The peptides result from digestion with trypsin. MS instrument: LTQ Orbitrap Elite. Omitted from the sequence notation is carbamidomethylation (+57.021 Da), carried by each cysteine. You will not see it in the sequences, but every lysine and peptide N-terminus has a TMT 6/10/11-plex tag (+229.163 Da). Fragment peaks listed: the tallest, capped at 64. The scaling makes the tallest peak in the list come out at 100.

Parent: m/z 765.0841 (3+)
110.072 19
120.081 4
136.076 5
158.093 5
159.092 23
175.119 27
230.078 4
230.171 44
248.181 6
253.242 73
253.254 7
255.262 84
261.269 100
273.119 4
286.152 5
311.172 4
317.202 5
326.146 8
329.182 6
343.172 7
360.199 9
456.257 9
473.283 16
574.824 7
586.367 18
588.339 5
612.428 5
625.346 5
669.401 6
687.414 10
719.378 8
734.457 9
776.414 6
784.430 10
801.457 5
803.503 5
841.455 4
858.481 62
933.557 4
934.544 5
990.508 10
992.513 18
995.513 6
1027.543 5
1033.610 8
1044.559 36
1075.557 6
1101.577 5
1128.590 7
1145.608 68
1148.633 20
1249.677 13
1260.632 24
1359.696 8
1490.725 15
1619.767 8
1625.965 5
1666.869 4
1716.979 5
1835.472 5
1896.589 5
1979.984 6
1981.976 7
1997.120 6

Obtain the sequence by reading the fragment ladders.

The precursor sits at m/z 765.0841 with charge 3+, so the neutral mass is 2292.230 Da.

Series: y; read from: C-terminus; start: water plus a proton (19.018):
y1 175.119: +156.101 = R
y3 360.199: +185.080 = a gap, perhaps A + N, or G + Q
y4 473.283: +113.084 = L/I
y5 586.367: +113.084 = L/I
y6 687.414: +101.047 = T
y7 801.457: +114.043 = N
y8 858.481: +57.024 = G
y9 1044.559: +186.078 = W
y10 1145.608: +101.049 = T
y11 1260.632: +115.024 = D
y12 1359.696: +99.064 = V
The last y ion falls 933.54 short of MH+, which corresponds to a stretch of undetermined residues

b-ion ladder, read starting at the N-terminus, from a single proton (1.007):
b1 317.202: +316.195 = S with the terminal +229.16
b3 803.503: +486.301 = a gap, perhaps E + K(+229.16)
b4 934.544: +131.041 = M
b5 1033.610: +99.066 = V
b6 1148.633: +115.023 = D
b7 1249.677: +101.044 = T

Putting the steps together: S[486.301 Da]MVDTWGNTLL[185.080 Da]R. This is not a full sequence. Any L could be I.

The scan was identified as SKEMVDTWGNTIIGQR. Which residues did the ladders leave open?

K(+229.16)E weighs 486.300, for the gap of 486.301.
GQ weighs 185.080, for the gap of 185.080.
Total: 2292.230 Da calculated, 2292.230 Da from the precursor.

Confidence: high
Peaks accounted for: 175.119 [y1+], 360.199 [y3+], 473.283 [y4+], 586.367 [y5+], 687.414 [y6+], 801.457 [y7+], 858.481 [y8+], 1044.559 [y9+], 1145.608 [y10+], 1260.632 [y11+], 1359.696 [y12+], 317.202 [b1+], 803.503 [b3+], 934.544 [b4+], 1033.610 [b5+], 1148.633 [b6+], 574.824 [b6++], 1249.677 [b7+], 625.346 [b7++], 158.093 [y1-NH3+], 286.152 [y2-NH3+], 343.172 [y3-NH3+], 456.257 [y4-NH3+], 669.401 [y6-H2O+], 784.430 [y7-NH3+], 841.455 [y8-NH3+], 273.119 [internal GNT], 311.172 [internal NTI-H2O], 329.182 [internal NTI], 159.092 [Imm-W], 230.171 [tag ion]